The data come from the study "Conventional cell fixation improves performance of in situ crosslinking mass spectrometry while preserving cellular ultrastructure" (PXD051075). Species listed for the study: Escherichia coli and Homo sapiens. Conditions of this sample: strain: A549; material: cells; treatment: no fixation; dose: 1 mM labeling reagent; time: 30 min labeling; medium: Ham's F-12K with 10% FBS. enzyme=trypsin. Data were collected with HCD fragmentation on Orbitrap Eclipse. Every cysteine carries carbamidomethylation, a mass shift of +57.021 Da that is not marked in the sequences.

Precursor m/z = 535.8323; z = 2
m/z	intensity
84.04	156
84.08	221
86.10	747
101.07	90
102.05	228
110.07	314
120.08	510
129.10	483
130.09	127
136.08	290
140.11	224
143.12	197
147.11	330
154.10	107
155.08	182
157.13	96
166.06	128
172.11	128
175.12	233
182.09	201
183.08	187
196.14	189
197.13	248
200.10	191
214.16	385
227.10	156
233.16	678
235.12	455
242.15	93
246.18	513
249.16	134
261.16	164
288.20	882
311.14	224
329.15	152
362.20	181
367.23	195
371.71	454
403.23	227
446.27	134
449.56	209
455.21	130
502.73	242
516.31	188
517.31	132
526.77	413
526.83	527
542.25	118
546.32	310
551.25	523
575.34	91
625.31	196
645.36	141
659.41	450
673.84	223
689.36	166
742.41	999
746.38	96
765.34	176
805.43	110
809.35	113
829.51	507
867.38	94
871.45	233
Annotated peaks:
mz,ion
147.11,y1 +K
261.16,y2 +N
362.20,y3 +T
546.32,y4 +K[Propionyl]
659.41,y5 +I
829.51,y7 +GI
242.15,b2 +QI
129.10,y1-H2O
130.09,y1-NH3
101.07,a1
214.16,a2
526.83,precursor-H2O^2
84.04,Q-NH3 immonium
84.08,K-NH3 immonium
86.10,L/I immonium
Call: QIGIIK[Propionyl]TNK
Match confidence: 90%
Modifications: propionylation on K6 | Intensity explained: 28% | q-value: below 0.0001 | Precursor neutral mass: 1069.650 Da | Order taken from the database: Q1-I2, G3-I4